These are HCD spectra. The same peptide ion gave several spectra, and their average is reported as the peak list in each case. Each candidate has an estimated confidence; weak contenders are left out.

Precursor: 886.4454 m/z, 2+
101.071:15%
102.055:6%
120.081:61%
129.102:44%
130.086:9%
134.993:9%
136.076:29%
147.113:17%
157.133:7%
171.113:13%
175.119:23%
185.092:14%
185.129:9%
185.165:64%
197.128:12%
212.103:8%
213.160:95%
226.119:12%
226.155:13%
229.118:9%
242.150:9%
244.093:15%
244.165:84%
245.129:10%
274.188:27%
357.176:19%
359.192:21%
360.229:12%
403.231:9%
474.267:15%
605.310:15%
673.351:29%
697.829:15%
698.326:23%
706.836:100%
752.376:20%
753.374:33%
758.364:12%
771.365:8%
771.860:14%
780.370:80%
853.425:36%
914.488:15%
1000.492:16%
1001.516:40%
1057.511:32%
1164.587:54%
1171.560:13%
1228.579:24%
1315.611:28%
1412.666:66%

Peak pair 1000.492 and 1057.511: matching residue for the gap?
The residue mass of glycine (G) is 57.021, which matches the gap of 57.019.

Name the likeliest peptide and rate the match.
* VIFPSGNGFTFMAEVR, probability 99%

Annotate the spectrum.
  102.055 immonium E
  120.081 immonium F
  175.119 y_1
  185.092 internal PS
  185.165 a_2
  213.160 b_2
  229.118 internal EV
  245.129 internal FP
  274.188 y_2
  360.229 b_3
  403.231 y_3
  474.267 y_4
  605.310 y_5
  697.829 y_13-H2O^2
  698.326 y_13-H2O^2 M+1
  706.836 y_13^2
  752.376 y_6
  771.365 y_14-H2O^2
  771.860 y_14-NH3^2
  780.370 y_14^2
  853.425 y_7
  1000.492 y_8
  1057.511 y_9
  1171.560 y_10
  1228.579 y_11
  1315.611 y_12
  1412.666 y_13

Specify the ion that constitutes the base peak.
The ion y_13^2 gives the peak at m/z 706.836; it corresponds to the last 13 residues (PSGNGFTFMAEVR), charge 2+.

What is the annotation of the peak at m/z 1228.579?
That peak, m/z 1228.579, is y_11: the last 11 residues (GNGFTFMAEVR), charge 1+.

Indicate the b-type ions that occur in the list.
b2 and b3.

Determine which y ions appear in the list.
y1, y2, y3, y4, y5, y6, y7, y8, y9, y10, y11, y12, y13 and y14.